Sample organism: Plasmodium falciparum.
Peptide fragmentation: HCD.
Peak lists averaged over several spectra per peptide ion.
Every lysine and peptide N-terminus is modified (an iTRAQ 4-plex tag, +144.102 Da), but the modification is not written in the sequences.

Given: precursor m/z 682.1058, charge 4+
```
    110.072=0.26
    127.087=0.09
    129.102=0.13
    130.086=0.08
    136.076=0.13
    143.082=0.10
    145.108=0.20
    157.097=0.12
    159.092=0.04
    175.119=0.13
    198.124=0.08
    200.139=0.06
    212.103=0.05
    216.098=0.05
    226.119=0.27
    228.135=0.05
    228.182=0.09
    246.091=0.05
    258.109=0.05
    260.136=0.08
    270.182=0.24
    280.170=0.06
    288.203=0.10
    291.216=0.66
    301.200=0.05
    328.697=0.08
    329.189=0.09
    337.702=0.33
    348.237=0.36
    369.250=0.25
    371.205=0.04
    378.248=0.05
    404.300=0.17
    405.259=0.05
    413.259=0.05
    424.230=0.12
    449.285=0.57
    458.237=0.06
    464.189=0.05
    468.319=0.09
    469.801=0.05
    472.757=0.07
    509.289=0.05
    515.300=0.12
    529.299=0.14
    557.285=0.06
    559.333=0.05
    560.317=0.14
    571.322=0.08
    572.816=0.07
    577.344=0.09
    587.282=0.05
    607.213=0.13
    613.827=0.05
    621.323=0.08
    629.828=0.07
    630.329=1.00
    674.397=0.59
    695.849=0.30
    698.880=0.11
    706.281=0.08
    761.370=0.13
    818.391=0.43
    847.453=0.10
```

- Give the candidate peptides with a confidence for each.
  DGSGKNPLSDMMNIFGVPQTGK
Estimated confidence: 99%
Other candidates: n/a

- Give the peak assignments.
  b(10)++ (630.329), y(1)+ (291.216), y(5)+ (674.397), y(3)+ (449.285), b(13)++ (818.391), y(2)+ (348.237), y(5)++ (337.702), b(11)++ (695.849), PQ internal (226.119), tag ion (145.108), y(4)-NH3+ (560.317), b(8)++ (529.299), GV-CO internal (129.102), b(12)++ (761.370), b(6)++ (424.230), GV internal (157.097), b(6)+ (847.453), y(4)+ (577.344), y(5)-NH3++ (329.189), b(1)+ (260.136), PQ-CO internal (198.124), b(10)-H2O++ (621.323), y(5)-H2O++ (328.697), b(7)++ (472.757), b(9)++ (572.816), NI-CO internal (200.139), y(4)-H2O++ (280.170), NP internal (212.103), NI internal (228.135), MN internal (246.091), y(4)-H2O+ (559.333)

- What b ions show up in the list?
  b1, b6, b7, b8, b9, b10, b11, b12 and b13.

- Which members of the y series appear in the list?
  y1, y2, y3, y4 and y5.

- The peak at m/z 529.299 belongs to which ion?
  The ion observed at m/z 529.299 is b(8)++. It represents the first 8 residues (DGSGKNPL), charge 2+.